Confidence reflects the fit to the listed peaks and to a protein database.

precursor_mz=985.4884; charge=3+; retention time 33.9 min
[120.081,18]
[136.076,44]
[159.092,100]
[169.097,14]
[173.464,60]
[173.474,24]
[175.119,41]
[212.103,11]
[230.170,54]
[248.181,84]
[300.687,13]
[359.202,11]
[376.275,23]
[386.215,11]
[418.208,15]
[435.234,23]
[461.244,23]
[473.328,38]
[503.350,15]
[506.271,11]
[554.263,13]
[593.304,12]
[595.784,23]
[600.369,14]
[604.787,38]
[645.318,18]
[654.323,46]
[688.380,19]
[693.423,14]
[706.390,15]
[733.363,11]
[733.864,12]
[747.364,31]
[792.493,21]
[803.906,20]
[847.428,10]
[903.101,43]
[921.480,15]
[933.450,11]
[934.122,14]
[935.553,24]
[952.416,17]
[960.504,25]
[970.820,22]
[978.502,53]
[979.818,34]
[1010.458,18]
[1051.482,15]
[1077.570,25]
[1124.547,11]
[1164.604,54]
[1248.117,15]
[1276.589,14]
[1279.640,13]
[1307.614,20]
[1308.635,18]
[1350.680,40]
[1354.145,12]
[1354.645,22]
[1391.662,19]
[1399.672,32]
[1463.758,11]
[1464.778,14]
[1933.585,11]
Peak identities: immonium Y = 136.08; immonium W = 159.09; y1 = 175.12; cleaved tag = 230.17; b3++ = 300.69; y3-NH3 = 418.21; y3 = 435.23; y8++ = 461.24; y4 = 506.27; y5 = 593.30; b3 = 600.37; y6-H2O = 688.38; y6 = 706.39; y8 = 921.48; y9 = 978.50; y10 = 1077.57; b17++ = 1124.55; y11 = 1164.60; y12 = 1350.68; y13 = 1463.76
Peptide: (+229.16)-VRN(+0.98)NC(+57.02)TETVWLWSVGTNISAPYR at M+1 [0.50]; else (+229.16)-VRN(+0.98)N(+0.98)C(+57.02)TETVWLWSVGTNISAPYR [0.35]
The extra dalton could be deamidation or an isotope peak.
Protein match: Bys1 family protein (CTHT_0027570, G0S763); Species: Chaetomium thermophilum

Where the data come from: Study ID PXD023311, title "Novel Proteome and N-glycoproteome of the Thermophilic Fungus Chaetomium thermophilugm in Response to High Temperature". The sample under study is from Thermochaetoides thermophila. The digest was prepared with trypsin. MS2 spectra: HCD, acquired on Q Exactive Plus.